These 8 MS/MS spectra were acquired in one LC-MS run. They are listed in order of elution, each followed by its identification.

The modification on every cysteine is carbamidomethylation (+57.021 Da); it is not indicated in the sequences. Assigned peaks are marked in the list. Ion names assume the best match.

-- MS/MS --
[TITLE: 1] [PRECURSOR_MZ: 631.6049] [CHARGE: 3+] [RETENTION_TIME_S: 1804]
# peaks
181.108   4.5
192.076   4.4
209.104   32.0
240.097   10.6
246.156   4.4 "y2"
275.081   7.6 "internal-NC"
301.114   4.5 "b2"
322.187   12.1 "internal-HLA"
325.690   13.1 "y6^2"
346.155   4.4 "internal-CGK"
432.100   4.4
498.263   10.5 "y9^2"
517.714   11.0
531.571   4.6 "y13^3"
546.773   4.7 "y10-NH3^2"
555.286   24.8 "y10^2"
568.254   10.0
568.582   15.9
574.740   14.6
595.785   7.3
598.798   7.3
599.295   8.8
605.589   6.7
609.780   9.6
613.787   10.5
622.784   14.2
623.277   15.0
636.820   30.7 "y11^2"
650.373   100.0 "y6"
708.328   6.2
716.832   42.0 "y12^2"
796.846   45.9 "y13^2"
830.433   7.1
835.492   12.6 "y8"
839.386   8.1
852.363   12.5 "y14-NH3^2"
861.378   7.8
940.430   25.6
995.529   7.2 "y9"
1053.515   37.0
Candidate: [+43.0058]-EQCCYNCGKPGHLAR (99%)

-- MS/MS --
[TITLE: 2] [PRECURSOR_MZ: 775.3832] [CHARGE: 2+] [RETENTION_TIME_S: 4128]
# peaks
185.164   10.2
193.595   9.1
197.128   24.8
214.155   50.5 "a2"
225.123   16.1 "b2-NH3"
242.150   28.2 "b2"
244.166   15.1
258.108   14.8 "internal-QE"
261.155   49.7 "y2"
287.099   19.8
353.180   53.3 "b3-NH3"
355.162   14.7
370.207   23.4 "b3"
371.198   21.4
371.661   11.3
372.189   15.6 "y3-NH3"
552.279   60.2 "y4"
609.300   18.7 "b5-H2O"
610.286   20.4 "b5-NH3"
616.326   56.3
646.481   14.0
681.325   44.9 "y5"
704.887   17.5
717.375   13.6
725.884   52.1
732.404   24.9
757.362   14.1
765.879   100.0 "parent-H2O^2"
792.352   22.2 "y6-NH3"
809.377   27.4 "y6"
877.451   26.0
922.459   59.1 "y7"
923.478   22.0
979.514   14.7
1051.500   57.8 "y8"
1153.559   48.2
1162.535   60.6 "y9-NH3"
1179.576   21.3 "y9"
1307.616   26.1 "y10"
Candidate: QLQQELQEYQNK picked at isotope +1 (90%)

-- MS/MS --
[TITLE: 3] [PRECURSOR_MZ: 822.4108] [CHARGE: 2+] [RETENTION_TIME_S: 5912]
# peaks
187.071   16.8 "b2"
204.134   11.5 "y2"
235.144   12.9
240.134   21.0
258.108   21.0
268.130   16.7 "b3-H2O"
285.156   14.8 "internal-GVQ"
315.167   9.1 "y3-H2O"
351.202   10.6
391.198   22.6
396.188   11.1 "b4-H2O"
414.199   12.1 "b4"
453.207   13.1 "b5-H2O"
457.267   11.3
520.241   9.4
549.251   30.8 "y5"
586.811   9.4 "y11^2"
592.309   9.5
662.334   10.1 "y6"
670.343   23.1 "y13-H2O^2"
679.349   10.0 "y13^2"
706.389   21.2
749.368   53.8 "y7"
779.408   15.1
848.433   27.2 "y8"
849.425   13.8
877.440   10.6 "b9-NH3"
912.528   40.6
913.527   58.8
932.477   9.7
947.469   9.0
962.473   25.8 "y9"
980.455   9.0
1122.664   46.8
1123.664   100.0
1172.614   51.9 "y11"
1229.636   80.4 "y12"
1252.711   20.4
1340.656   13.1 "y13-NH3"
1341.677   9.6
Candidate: EGVQGPLNVSLSEEGK picked at isotope +1 (90%)

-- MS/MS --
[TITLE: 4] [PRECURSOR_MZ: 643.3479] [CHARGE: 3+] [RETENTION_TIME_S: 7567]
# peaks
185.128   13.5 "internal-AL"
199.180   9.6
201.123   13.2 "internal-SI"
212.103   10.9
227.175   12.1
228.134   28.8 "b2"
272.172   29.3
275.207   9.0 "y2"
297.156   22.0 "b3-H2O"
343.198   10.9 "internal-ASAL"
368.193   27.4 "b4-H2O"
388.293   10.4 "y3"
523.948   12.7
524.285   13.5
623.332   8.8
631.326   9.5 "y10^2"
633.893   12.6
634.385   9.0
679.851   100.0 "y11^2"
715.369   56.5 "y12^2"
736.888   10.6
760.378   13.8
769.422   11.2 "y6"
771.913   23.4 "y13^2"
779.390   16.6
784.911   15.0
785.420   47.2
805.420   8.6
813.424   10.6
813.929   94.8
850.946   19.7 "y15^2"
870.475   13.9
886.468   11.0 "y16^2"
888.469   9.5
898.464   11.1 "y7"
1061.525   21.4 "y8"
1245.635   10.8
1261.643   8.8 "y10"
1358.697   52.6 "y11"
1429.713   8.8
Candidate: [+43.0058]-LASALAPSIYEHEDIKK (99%)

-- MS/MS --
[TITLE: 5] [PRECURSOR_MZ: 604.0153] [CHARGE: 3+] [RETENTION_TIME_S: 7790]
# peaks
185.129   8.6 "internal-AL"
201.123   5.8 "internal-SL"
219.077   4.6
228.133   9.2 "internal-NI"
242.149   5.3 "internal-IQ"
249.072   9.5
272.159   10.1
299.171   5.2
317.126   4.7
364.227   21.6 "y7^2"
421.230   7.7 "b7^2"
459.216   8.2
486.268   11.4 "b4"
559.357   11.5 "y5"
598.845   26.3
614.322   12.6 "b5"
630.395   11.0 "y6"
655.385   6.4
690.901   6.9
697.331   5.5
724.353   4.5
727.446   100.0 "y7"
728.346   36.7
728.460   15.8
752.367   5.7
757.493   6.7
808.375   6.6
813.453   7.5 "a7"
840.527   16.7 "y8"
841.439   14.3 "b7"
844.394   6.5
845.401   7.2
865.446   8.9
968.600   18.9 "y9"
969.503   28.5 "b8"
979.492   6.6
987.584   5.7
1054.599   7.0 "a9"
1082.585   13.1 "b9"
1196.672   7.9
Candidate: RSLEQNIQLPAALLSR picked at isotope +1 (90%)

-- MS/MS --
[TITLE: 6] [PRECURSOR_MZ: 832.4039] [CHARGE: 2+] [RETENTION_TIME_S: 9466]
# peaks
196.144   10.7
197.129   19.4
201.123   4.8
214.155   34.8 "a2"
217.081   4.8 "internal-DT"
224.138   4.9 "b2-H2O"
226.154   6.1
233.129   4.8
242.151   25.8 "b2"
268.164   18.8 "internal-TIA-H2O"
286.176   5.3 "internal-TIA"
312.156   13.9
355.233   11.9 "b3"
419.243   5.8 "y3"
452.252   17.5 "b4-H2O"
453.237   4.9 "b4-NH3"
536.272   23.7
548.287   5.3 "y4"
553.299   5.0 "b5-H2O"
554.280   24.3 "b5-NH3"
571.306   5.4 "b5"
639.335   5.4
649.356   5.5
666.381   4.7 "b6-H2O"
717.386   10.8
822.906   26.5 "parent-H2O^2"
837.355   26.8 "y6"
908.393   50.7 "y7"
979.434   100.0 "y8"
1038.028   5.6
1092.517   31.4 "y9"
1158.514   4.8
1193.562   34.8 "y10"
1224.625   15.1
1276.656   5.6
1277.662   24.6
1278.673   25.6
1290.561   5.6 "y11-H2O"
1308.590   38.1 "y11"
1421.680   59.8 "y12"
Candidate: QLLDTIAACEEMLR picked at isotope +1 (90%)

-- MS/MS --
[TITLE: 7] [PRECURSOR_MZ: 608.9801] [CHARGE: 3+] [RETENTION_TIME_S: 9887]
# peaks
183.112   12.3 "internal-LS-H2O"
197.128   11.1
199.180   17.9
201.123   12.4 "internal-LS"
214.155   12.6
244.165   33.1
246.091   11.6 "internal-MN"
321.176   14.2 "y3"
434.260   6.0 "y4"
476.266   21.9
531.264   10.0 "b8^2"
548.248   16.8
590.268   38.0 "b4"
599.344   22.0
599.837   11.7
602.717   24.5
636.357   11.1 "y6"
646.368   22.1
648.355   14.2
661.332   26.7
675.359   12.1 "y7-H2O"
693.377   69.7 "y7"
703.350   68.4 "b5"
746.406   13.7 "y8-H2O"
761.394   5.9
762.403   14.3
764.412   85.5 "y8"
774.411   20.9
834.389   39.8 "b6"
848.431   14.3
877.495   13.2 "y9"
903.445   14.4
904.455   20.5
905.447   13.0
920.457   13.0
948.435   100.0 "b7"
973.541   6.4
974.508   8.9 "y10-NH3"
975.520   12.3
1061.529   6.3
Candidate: [+43.0058]-FRQDLMNIAGTTLSSK (99%)

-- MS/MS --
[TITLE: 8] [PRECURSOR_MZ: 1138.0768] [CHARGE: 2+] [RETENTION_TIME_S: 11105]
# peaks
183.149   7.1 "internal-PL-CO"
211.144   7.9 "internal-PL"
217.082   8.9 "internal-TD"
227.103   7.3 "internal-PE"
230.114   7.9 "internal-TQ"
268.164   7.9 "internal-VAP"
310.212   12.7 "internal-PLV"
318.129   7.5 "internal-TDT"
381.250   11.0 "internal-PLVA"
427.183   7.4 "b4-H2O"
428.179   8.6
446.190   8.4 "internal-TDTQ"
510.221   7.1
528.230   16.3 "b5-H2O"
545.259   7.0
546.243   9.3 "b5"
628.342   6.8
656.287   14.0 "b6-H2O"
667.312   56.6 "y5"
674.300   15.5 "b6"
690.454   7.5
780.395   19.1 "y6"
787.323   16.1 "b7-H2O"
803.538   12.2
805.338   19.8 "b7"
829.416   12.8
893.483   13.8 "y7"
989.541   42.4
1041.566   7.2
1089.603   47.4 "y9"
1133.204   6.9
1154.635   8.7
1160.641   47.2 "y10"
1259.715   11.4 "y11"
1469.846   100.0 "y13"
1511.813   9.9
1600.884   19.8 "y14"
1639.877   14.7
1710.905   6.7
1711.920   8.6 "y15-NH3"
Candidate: EVTDTQMPLVAPVILPEMYK picked at isotope +1 (90%)

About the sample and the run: This sample is of Homo sapiens origin. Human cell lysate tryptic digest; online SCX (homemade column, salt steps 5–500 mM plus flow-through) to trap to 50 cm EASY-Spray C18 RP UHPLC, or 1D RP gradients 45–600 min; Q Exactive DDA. Sample conditions: material: cell lysate tryptic digest; method: 1D RP UHPLC-MS/MS, 240 min gradient. Protease for the digest: trypsin. How were the ions fragmented? By HCD.